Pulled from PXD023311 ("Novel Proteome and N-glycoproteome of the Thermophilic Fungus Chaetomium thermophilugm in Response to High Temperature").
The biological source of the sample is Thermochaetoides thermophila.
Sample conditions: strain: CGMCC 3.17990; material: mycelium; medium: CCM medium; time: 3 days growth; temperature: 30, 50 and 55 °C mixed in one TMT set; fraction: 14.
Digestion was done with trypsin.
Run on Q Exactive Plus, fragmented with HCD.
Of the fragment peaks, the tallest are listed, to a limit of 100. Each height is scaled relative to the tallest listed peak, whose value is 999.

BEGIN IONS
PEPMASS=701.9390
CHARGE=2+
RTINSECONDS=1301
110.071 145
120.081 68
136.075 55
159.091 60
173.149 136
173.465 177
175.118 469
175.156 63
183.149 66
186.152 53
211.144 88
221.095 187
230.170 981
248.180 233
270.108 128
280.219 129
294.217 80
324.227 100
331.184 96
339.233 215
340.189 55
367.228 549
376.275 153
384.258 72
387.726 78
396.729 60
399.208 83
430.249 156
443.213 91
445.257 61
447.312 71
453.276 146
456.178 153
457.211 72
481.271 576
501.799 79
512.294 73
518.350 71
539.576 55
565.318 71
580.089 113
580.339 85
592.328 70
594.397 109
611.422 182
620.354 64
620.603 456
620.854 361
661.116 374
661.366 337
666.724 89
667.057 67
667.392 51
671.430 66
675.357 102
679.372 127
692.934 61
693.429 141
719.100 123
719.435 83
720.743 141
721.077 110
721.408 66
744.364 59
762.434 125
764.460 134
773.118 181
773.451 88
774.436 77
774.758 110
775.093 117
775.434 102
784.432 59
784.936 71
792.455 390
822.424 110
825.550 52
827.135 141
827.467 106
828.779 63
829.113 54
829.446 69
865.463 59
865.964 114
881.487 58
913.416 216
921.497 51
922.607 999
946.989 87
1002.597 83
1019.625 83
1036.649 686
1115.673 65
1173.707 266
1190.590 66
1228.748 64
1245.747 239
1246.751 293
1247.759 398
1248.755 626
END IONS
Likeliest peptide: (tmt)-HNPTIPILLR
Certainty: 99%
Calculated monoisotopic mass: 1401.8659 Da; Error: -1.8 ppm; Intensity explained: 44%; Cleavages seen: 9 of 9; From protein: NADH dehydrogenase-like protein (CTHT_0014320, G0S1P3); Protein positions: 42-51; Neutral mass: 1401.863 Da; Residues whose order the peaks leave open: none
Peak labels:
922.61,y8
230.17,tag ion
1036.65,y9
481.27,b2
367.23,b1
175.12,y1
792.46,b5
661.37,b4-H2O
339.23,a1
611.42,y5
453.28,a2
110.07,immonium H
693.43,p-NH3 2+
764.46,a5
679.37,b4
594.40,y5-NH3
775.43,b5-NH3
324.23,int(IPI)
1019.63,y9-NH3
1002.60,b7
501.80,b7 2+
387.73,b5-H2O 2+
384.26,y3-NH3
1115.67,b8
1228.75,b9
692.93,p-H2O 2+
445.26,b6 2+
396.73,b5 2+
825.55,y7